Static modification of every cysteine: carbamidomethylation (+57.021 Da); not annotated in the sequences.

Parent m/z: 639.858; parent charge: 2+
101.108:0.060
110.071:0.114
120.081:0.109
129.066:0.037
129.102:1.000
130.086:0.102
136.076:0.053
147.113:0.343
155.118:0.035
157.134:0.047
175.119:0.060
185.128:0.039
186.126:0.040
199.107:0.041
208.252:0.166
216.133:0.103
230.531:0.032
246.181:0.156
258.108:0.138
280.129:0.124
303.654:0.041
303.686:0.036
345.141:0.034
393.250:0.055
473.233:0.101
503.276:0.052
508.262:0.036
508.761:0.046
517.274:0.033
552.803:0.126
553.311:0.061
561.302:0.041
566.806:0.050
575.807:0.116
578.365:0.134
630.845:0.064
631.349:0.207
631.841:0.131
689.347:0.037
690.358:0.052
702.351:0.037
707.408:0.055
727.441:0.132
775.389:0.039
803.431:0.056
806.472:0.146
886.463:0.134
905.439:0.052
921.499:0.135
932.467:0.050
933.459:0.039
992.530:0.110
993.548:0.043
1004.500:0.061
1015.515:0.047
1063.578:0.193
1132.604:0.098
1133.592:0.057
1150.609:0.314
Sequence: KSAADVEGKFVK
Est. probability: 99%
PTMs: none | Molecular formula: C57H95N15O18 | Calculated monoisotopic mass: 1277.6980 Da | Explained intensity: 70% | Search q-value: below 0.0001 | Source protein: Elongation factor G (fusA, A0A0J5VT33)
Annotation:
101.108,a1
120.081,immonium F
129.102,y1-H2O
130.086,y1-NH3
147.113,y1
199.107,b2-NH3
216.133,b2
246.181,y2
258.108,internal-AAD
345.141,internal-SAAD
393.250,y3
473.233,b5
508.262,b10-H2O²⁺
508.761,b10-NH3²⁺
517.274,b10²⁺
566.806,b11²⁺
575.807,y11²⁺
578.365,y5
630.845,precursor-H2O²⁺
631.349,precursor-NH3²⁺
707.408,y6
806.472,y7
886.463,b9
921.499,y8
992.530,y9
1015.515,b10-H2O
1063.578,y10
1132.604,b11
1133.592,y11-NH3
1150.609,y11

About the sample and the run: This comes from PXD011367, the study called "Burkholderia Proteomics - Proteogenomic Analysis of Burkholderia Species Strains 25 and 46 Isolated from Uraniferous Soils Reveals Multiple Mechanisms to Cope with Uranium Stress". The sample was prepared from Burkholderia sp. H5.7(2011). Sample details: strain: SRS-46; genome: SAMN08567954; material: cells; treatment: uranyl nitrate; dose: 1000 µM uranium; time: 1 day; medium: 4 M medium with 0.04% yeast extract. The protease here was trypsin. The mass spectrometer used for acquisition was Q Exactive.